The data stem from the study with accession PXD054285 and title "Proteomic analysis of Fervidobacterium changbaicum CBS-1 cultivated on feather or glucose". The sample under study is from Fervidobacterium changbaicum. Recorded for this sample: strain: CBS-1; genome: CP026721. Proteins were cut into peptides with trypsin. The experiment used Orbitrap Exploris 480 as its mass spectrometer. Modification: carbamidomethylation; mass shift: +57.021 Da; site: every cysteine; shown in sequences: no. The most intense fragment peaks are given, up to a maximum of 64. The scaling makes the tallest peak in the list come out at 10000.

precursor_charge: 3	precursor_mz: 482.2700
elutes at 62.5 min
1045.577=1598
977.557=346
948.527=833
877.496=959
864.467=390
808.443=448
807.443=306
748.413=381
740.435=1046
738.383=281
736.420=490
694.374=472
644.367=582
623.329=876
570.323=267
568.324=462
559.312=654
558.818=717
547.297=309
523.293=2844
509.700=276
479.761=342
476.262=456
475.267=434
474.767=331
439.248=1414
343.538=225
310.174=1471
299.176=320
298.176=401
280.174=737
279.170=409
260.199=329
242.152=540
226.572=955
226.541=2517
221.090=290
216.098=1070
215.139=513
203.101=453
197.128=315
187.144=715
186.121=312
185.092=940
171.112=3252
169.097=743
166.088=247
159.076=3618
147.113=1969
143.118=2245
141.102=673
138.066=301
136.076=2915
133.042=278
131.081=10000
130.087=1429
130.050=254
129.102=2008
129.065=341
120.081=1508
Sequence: SAGLAPAHGLFLYK (almost certain, 99%)
Modified residues: none
Chemical formula: C69H105N17O17
Backbone bonds with an ion: 10 of 13
From protein: tRNA pseudouridine synthase A (truA, A0ABX5QPR5)
Position in protein: 230-243
Organism: Fervidobacterium changbaicum
Observed mass: 1443.788 Da
Labelled peaks:
1045.577=1598 <y(9)>
977.557=346 <none>
948.527=833 <y(8)>
877.496=959 <y(7)>
864.467=390 <none>
808.443=448 <none>
807.443=306 <none>
748.413=381 <none>
740.435=1046 <y(6)>
738.383=281 <none>
736.420=490 <none>
694.374=472 <none>
644.367=582 <none>
623.329=876 <internal PAHGLF>
570.323=267 <y(4)>
568.324=462 <b(12)++>
559.312=654 <b(12)-H2O++>
558.818=717 <y(10)++>
547.297=309 <none>
523.293=2844 <y(9)++>
509.700=276 <none>
479.761=342 <none>
476.262=456 <prec-H2O+++>
475.267=434 <none>
474.767=331 <y(8)++>
439.248=1414 <y(7)++>
343.538=225 <none>
310.174=1471 <y(2)>
299.176=320 <none>
298.176=401 <none>
280.174=737 <none>
279.170=409 <none>
260.199=329 <none>
242.152=540 <none>
226.572=955 <none>
226.541=2517 <none>
221.090=290 <none>
216.098=1070 <b(3)>
215.139=513 <none>
203.101=453 <none>
197.128=315 <none>
187.144=715 <none>
186.121=312 <none>
185.092=940 <none>
171.112=3252 <internal GL>
169.097=743 <internal AP>
166.088=247 <none>
159.076=3618 <b(2)>
147.113=1969 <y(1)>
143.118=2245 <internal GL-CO>
141.102=673 <internal AP-CO>
138.066=301 <none>
136.076=2915 <imm Y>
133.042=278 <none>
131.081=10000 <a(2)>
130.087=1429 <y(1)-NH3>
130.050=254 <none>
129.102=2008 <y(1)-H2O>
129.065=341 <internal AG>
120.081=1508 <imm F>